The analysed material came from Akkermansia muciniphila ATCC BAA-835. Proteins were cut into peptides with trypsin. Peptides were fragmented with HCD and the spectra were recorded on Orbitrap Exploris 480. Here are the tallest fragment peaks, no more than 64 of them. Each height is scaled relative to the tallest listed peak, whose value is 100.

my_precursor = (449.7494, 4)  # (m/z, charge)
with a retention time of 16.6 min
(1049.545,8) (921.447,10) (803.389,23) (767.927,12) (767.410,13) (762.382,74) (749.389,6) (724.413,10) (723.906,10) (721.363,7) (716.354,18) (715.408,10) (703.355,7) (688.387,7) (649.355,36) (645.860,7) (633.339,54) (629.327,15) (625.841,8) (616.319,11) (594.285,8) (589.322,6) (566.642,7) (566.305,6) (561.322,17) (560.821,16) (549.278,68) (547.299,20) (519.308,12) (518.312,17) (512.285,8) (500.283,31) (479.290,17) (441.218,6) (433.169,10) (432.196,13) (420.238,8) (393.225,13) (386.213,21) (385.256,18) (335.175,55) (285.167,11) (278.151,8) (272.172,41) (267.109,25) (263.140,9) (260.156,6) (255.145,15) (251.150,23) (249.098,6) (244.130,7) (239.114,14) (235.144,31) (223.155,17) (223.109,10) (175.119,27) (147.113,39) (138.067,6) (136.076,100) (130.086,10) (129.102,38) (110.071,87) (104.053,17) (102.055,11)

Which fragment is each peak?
{"y1 +R": 175.119, "y2 +P": 272.172, "y3 +N": 386.213, "y4 +Y": 549.278, "y6 +TV": 749.389, "y8 +GD": 921.447, "y9 +K": 1049.545, "y10++ +K": 589.322, "y11++ +L": 645.860, "y13++ +GV": 723.906, "y14++ +S": 767.410, "y15+++ +Y": 566.305, "b2 +VY": 263.140, "y2-NH3": 255.145, "a2": 235.144, "int(SGV)": 244.130, "imm Y": 136.076, "y15+++ M+1": 566.642, "y13++ M+1": 724.413}

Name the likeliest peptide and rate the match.
VYSGVLKKGDTVYNPR (confidence 0.99)
Apparently also in the isolation window: RQYVSSEDIPR [z=3] - b2 285.167, y3 385.256, y4 500.283, b4 547.299, y5 629.327, y6 716.354, b6 721.363, y7 803.389